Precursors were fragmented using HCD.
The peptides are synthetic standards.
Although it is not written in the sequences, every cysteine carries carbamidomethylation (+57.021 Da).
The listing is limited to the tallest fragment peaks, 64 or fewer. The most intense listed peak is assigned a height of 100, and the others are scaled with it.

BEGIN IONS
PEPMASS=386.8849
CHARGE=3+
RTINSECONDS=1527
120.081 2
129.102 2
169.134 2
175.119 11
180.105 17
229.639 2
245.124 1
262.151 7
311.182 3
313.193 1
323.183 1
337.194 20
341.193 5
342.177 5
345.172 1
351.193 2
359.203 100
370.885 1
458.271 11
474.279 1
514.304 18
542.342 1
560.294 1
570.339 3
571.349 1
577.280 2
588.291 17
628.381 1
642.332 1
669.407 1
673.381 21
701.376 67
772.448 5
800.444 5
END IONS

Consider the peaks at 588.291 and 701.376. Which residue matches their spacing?
Observed difference: 113.085. Matching residue: leucine or isoleucine (L/I). Residue mass: 113.084.

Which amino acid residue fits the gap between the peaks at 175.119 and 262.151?
The peaks are 87.032 apart, matching serine (S) with residue mass 87.032.

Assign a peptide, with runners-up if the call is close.
MGRVSGLVPSR
Probability: 0.99

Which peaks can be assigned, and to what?
y1 at 175.119 | y3²⁺ at 180.105 | y4²⁺ at 229.639 | y2-NH3 at 245.124 | y2 at 262.151 | y3-H2O at 341.193 | y3-NH3 at 342.177 | b3 at 345.172 | b7²⁺ at 351.193 | y3 at 359.203 | y4 at 458.271 | y10²⁺ at 514.304 | a6 at 560.294 | b6 at 588.291 | y6 at 628.381 | a7 at 673.381 | b7 at 701.376 | a8 at 772.448 | b8 at 800.444

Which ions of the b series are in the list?
b3, b6, b7 and b8.

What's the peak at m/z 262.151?
Ion y2 is the peak at m/z 262.151: the last 2 residues (SR), charge 1+.